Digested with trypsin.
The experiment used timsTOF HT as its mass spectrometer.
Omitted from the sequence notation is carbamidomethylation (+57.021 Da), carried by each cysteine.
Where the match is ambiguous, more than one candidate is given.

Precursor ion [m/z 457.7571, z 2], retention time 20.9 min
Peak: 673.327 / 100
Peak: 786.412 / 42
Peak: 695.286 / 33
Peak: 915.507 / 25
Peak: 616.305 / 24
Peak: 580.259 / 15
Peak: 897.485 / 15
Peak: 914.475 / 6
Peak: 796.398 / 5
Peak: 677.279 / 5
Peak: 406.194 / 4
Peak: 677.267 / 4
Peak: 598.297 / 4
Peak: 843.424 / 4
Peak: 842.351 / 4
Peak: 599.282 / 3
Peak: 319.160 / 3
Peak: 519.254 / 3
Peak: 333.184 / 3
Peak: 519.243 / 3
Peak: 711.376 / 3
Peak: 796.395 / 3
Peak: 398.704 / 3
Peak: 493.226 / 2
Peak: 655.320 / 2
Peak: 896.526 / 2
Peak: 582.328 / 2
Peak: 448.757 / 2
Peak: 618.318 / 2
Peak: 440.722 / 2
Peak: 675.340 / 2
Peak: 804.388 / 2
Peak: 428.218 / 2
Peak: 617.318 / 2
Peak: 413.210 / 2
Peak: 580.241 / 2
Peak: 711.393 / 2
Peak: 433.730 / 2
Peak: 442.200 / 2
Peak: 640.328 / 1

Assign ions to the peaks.
y5 = 519.254 | y6 +P = 616.305 | y7 +G = 673.327 | y8 +L = 786.412 | b6 = 582.328 | y6-H2O = 598.297 | y6-NH3 = 599.282 | y7-H2O = 655.320 | p-H2O 2+ = 448.757

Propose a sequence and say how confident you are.
- KLGPGEASR (very strong, 99%)
Likely interfering peptide: AFDSSSDGK (2+), giving y3 = 319.160 | y4 = 406.194 | y5 = 493.226 | y6 = 580.259 | y7 = 695.286 | y8 = 842.351